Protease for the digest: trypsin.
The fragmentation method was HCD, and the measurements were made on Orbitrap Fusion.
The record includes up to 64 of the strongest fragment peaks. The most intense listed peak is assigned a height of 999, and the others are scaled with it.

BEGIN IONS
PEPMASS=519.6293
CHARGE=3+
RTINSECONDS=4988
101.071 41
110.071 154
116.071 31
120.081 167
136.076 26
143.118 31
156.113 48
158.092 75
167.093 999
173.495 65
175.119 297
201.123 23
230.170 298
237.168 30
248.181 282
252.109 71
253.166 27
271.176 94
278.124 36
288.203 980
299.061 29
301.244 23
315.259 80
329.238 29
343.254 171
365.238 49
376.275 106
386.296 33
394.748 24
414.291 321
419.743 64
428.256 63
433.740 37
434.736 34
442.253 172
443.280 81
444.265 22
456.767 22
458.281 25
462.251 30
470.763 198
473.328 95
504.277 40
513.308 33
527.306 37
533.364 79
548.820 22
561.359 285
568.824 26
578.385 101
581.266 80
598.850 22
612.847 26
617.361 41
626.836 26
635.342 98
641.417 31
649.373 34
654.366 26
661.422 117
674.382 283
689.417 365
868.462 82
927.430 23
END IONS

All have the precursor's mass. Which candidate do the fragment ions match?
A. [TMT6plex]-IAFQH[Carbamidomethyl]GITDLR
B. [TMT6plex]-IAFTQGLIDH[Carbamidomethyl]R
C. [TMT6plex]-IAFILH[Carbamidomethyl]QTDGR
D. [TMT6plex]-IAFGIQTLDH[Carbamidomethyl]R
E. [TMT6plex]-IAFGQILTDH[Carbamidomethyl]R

A.

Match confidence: high, 90%
Explained peaks: 175.119 y1, 288.203 y2, 504.277 y4, 617.361 y5, 674.382 y6, 868.462 y7, 434.736 y7++, 343.254 b1, 414.291 b2, 561.359 b3, 689.417 b4, 442.253 b5++, 470.763 b6++, 527.306 b7++, 635.342 b9++, 158.092 y1-NH3, 271.176 y2-NH3, 433.740 b5-NH3++, 462.251 b6-NH3++, 568.824 b8-H2O++, 315.259 a1, 386.296 a2, 533.364 a3, 661.422 a4, 252.109 int. H[Carbamidomethyl]G, 101.071 Q immonium, 110.071 H immonium, 120.081 F immonium, 230.170 cleaved tag